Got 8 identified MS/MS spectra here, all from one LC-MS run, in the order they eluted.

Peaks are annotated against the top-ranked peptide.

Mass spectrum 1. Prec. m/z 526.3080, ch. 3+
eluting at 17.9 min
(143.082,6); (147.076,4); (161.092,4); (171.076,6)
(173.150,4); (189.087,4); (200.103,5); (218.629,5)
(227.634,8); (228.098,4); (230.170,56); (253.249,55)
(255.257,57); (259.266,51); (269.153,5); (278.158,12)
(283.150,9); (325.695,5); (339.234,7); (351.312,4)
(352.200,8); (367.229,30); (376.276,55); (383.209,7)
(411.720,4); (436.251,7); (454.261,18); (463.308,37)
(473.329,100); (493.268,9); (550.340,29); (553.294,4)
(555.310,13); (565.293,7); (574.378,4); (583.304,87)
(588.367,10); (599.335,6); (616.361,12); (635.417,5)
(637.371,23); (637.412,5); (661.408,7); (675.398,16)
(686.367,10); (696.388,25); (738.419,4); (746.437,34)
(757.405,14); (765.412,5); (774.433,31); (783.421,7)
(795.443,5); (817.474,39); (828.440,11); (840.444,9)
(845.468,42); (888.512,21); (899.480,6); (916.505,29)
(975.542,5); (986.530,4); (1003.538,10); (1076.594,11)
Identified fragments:
mz,ion
376.28,y1 +K[+229.1629]
473.33,y2 +P
574.38,y3 +T
661.41,y4 +S
616.36,b3 +[+229.1629]-RTE
352.20,b4(2+) +S
774.43,b5 +A
845.47,b6 +A
916.51,b7 +A
1003.54,b8 +S
599.34,b3-NH3
686.37,b4-NH3
757.41,b5-NH3
828.44,b6-NH3
899.48,b7-NH3
493.27,b8-H2O(2+)
588.37,a3
746.44,a5
817.47,a6
888.51,a7
975.54,a8
230.17,tag ion
Call: [+229.1629]-RTESAAASTPK[+229.1629] (99%)

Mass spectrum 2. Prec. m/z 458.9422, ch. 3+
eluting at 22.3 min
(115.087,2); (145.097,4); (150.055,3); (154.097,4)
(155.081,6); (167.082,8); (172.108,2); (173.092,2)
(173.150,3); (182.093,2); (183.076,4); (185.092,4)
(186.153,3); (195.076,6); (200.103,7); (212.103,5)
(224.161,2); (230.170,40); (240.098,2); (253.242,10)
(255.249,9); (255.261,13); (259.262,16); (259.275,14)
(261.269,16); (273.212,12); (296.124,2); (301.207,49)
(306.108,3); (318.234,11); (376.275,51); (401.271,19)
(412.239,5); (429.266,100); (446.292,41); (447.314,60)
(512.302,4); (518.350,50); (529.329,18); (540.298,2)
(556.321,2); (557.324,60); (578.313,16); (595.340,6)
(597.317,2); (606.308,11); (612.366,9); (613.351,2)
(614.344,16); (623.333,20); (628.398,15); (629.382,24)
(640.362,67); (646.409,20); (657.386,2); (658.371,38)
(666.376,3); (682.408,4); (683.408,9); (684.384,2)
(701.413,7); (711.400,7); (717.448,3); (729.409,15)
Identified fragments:
mz,ion
376.28,y1 +K[+229.1629]
447.31,y2 +A
224.16,y2(2+)
518.35,y3 +A
646.41,y4 +Q
717.45,y5 +A
301.21,b1 +[+229.1629]-A
429.27,b2 +Q
557.32,b3 +Q
658.37,b4 +T
729.41,b5 +A
628.40,y4-H2O
629.38,y4-NH3
412.24,b2-NH3
540.30,b3-NH3
640.36,b4-H2O
711.40,b5-H2O
273.21,a1
401.27,a2
529.33,a3
701.41,a5
145.10,internal-TA-CO
155.08,internal-TA-H2O
172.11,internal-AQ-CO
173.09,internal-TA
200.10,internal-AQ
230.17,tag ion
Call: [+229.1629]-AQQTAQAAK[+229.1629] (99%)

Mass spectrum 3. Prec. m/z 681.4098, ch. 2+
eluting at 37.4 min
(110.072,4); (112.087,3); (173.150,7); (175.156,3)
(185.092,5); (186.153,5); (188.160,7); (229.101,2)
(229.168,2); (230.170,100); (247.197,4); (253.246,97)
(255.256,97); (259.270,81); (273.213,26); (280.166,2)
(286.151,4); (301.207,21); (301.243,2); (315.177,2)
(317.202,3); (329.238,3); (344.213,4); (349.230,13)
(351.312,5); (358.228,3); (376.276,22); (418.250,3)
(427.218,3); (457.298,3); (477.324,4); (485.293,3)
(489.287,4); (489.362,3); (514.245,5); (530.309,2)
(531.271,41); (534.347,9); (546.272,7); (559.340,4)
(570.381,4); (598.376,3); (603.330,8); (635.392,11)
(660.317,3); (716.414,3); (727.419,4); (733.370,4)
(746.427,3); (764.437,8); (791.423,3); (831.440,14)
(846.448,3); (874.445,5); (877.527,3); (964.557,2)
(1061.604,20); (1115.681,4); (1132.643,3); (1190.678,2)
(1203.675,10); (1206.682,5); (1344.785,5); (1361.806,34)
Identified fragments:
mz,ion
376.28,y1 +K[+229.1629]
477.32,y2 +T
534.35,y3 +G
635.39,y4 +T
764.44,y5 +E
877.53,y6 +I
964.56,y7 +S
1061.60,y8 +P
301.21,b1 +[+229.1629]-A
485.29,b3 +PS
598.38,b4 +I
727.42,b5 +E
746.43,y5-H2O
273.21,a1
457.30,a3
570.38,a4
1361.81,precursor
230.17,tag ion
Call: [+229.1629]-APSIETGTK[+229.1629] (99%)

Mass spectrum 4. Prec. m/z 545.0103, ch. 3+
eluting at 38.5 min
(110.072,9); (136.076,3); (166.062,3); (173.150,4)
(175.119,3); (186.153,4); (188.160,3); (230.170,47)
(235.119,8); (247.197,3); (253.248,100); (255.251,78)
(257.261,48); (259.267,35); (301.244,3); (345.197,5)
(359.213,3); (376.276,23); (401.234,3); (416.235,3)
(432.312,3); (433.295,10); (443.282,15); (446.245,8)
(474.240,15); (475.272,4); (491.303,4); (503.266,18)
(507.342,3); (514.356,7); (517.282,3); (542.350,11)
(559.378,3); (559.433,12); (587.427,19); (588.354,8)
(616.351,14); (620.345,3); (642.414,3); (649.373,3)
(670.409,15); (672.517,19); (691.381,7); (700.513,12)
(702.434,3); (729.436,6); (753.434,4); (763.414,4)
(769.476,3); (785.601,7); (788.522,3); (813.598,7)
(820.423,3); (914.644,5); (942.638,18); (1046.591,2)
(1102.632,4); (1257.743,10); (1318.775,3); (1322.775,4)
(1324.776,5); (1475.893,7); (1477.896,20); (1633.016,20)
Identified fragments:
mz,ion
376.28,y1 +K[+229.1629]
491.30,y2 +D
620.35,y3 +E
691.38,y4 +A
820.42,y5 +E
1046.59,y7 +II
587.43,b1 +[+229.1629]-K[+229.1629]
700.51,b2 +I
813.60,b3 +I
942.64,b4 +E
507.34,b5(2+) +A
1257.74,b7 +ED
559.43,a1
672.52,a2
785.60,a3
914.64,a4
1633.02,precursor
230.17,tag ion
Call: [+229.1629]-K[+229.1629]IIEAEDK[+229.1629] (99%)

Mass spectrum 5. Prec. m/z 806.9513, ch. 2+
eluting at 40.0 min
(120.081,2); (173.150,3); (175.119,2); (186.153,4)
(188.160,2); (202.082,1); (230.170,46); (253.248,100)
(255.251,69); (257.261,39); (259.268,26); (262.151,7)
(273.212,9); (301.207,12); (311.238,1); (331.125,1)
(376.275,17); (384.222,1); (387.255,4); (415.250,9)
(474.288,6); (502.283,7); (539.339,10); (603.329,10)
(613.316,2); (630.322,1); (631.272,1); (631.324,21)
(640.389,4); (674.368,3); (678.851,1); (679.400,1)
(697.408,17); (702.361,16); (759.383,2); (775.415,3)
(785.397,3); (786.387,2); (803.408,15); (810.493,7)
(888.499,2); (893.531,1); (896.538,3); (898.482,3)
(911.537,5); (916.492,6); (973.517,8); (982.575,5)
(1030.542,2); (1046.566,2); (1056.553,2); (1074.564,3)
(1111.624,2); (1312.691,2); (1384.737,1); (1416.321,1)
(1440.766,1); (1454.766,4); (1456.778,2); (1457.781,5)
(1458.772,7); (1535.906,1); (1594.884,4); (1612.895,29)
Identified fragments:
mz,ion
376.28,y1 +K[+229.1629]
539.34,y2 +Y
640.39,y3 +T
697.41,y4 +G
810.49,y5 +L
911.54,y6 +T
982.58,y7 +A
1111.62,y8 +E
1312.69,y10 +NS
301.21,b1 +[+229.1629]-A
415.25,b2 +N
502.28,b3 +S
631.32,b4 +E
702.36,b5 +A
803.41,b6 +T
916.49,b7 +L
973.52,b8 +G
1074.56,b9 +T
679.40,y4-H2O
893.53,y6-H2O
613.32,b4-H2O
785.40,b6-H2O
786.39,b6-NH3
898.48,b7-H2O
1056.55,b9-H2O
273.21,a1
387.26,a2
474.29,a3
603.33,a4
674.37,a5
775.42,a6
888.50,a7
1046.57,a9
1612.90,precursor
331.13,internal-NSE
230.17,tag ion
Call: [+229.1629]-ANSEATLGTYK[+229.1629] (99%)

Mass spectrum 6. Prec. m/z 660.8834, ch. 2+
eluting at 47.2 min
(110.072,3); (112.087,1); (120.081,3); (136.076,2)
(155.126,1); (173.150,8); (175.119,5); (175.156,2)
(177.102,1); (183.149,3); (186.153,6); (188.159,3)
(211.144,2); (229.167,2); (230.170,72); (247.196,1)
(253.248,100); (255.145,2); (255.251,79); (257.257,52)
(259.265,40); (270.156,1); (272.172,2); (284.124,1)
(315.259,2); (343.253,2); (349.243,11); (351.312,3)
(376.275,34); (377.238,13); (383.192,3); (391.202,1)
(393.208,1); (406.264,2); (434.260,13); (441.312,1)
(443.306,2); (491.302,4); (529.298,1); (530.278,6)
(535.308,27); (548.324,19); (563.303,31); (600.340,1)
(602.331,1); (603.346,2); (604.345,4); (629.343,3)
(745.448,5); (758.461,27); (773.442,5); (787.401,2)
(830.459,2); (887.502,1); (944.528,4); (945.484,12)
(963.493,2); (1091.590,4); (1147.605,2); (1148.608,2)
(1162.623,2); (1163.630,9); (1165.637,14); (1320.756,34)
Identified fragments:
mz,ion
376.28,y1 +K[+229.1629]
491.30,y2 +D
548.32,y3 +G
758.46,y5 +PI
887.50,y6 +E
944.53,y7 +G
377.24,b1 +[+229.1629]-F
434.26,b2 +G
563.30,b3 +E
773.44,b5 +PI
830.46,b6 +G
945.48,b7 +D
349.24,a1
406.26,a2
535.31,a3
745.45,a5
1320.76,precursor
284.12,internal-GEP
383.19,internal-PIGD
120.08,imm F
230.17,tag ion
Call: [+229.1629]-FGEPIGDK[+229.1629] (99%)

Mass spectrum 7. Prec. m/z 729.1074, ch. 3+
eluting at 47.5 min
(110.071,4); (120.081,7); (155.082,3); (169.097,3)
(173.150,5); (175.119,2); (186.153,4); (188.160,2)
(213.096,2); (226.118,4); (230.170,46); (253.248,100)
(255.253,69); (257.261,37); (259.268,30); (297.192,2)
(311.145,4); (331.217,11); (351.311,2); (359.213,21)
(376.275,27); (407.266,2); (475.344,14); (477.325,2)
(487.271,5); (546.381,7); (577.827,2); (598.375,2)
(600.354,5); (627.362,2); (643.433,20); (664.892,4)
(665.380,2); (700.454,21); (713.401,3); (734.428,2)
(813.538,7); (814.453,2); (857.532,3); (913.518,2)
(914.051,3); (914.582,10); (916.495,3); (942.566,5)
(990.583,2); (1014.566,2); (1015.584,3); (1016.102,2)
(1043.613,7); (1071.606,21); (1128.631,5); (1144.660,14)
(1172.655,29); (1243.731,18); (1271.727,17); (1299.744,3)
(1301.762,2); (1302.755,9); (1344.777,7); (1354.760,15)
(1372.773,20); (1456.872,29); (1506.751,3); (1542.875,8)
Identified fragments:
mz,ion
376.28,y1 +K[+229.1629]
475.34,y2 +V
546.38,y3 +A
643.43,y4 +P
700.45,y5 +G
914.58,y7 +TL
914.05,y13(2+)
359.21,b1 +[+229.1629]-E
407.27,b3(2+) +PK[+229.1629]
942.57,b4 +E
1071.61,b5 +E
1172.66,b6 +T
1271.73,b7 +V
1372.77,b8 +T
1542.88,b10 +LG
577.83,b6-H2O(2+)
627.36,b7-H2O(2+)
1354.76,b8-H2O
734.43,b9-H2O(2+)
331.22,a1
1043.61,a5
1144.66,a6
1243.73,a7
1344.78,a8
226.12,internal-GPA
713.40,internal-PK[+229.1629]EE
814.45,internal-PK[+229.1629]EET
913.52,internal-PK[+229.1629]EETV
230.17,tag ion
Call: [+229.1629]-EPK[+229.1629]EETVTLGPAVK[+229.1629] (99%)

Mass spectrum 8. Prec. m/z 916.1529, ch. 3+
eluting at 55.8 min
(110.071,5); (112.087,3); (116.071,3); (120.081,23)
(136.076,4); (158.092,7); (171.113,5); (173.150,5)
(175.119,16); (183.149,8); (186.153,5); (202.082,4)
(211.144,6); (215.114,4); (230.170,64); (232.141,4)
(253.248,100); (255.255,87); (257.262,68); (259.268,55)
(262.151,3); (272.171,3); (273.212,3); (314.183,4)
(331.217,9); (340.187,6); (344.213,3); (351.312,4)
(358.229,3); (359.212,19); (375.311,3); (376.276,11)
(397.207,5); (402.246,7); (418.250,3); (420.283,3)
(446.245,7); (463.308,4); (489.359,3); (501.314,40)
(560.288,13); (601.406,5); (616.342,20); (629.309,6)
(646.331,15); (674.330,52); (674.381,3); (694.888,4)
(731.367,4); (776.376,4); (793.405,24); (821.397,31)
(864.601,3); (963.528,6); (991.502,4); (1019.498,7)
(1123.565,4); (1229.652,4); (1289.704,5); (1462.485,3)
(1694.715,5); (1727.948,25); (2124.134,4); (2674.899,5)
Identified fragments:
mz,ion
175.12,y1 +R
232.14,y2 +G
402.25,y4 +AV
501.31,y5 +V
616.34,y6 +D
731.37,y7 +D
1289.70,y10 +SNK[+229.1629]
694.89,y11(2+) +V
1727.95,y14 +PLE
963.53,y16(2+) +PT
359.21,b1 +[+229.1629]-E
446.25,b2 +S
560.29,b3 +N
674.33,b4 +N
821.40,b5 +F
1019.50,b7 +PT
1123.57,b16(2+)
158.09,y1-NH3
215.11,y2-NH3
314.18,y3-NH3
331.22,a1
418.25,a2
646.33,a4
793.41,a5
991.50,a7
340.19,internal-PLE
112.09,imm R-NH3
120.08,imm F
230.17,tag ion
Call: [+229.1629]-ESNNFPTPLEVSNK[+229.1629]DDVAVGR (99%)

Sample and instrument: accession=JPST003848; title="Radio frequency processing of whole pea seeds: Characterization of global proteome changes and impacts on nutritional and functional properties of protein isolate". The sample was taken from Lathyrus oleraceus subsp. oleraceus. Conditions of this sample: material: seed protein isolate. Proteins were digested with trypsin. MS used: Q Exactive.